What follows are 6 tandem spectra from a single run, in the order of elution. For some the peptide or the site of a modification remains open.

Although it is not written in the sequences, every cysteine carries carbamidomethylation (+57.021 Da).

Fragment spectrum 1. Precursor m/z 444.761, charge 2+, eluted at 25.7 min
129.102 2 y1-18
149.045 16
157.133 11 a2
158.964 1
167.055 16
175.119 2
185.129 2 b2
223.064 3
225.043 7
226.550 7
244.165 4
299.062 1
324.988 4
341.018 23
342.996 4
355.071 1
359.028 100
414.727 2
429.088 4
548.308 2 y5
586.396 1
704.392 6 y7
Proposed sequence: AIGVSNLSK - 0.90

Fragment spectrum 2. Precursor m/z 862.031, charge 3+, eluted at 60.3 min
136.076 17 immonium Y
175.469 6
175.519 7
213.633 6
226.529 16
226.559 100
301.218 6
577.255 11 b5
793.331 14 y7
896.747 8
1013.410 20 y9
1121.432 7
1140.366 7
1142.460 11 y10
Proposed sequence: VAYENGINM[Oxidation]FDTAEGYSEGESER - 0.60

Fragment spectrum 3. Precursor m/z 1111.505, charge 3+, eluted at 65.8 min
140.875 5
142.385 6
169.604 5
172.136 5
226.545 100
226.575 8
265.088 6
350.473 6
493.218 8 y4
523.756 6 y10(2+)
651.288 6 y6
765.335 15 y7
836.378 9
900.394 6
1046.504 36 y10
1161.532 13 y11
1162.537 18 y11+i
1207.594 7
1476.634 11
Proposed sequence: GVAYASNYGTSQSTPSGEVSEVDPLANSAGCTR - 0.60

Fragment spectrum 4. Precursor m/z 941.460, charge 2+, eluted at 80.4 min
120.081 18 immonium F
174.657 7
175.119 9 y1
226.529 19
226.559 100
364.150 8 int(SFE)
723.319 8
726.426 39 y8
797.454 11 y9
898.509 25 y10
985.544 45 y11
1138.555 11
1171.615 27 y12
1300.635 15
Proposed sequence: FASFEEWSTAPGIAAAAR - 0.90

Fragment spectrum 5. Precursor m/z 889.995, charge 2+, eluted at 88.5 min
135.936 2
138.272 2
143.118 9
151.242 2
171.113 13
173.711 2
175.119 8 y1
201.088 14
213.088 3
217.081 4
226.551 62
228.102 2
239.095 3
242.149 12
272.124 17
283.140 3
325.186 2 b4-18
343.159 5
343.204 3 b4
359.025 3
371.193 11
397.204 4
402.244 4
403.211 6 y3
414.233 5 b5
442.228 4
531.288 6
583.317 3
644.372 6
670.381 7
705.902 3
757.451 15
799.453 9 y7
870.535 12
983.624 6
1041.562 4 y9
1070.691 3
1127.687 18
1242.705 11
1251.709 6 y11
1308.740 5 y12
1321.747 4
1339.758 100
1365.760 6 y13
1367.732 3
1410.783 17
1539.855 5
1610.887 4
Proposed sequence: AAISAGGPIELPSLVPMR - 0.90
Looks chimeric with: AVAEAPDGSLILLENLR, 2+, precursor 890.99. Ions: 171.11: b2, 242.15: b3, 371.19: b4, 402.24: y3, 442.23: b5, 531.29: y4, 644.37: y5, 983.62: y8, 1127.69: y10, 1242.71: y11, 1339.76: y12, 1610.89: y15

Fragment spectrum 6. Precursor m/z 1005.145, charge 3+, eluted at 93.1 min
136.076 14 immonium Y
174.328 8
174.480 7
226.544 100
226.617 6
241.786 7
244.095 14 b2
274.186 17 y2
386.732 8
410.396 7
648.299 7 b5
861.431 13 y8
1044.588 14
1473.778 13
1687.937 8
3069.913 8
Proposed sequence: NEYQLVNVDDGFLNLMTADGTAKDDVR - 0.60

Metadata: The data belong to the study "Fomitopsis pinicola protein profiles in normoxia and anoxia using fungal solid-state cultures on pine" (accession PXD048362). Source species: Fomitopsis pinicola. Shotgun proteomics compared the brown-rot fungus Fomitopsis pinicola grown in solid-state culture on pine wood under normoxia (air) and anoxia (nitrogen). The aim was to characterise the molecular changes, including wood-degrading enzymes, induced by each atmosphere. enzyme=trypsin. Instrument of acquisition: Orbitrap Exploris 480.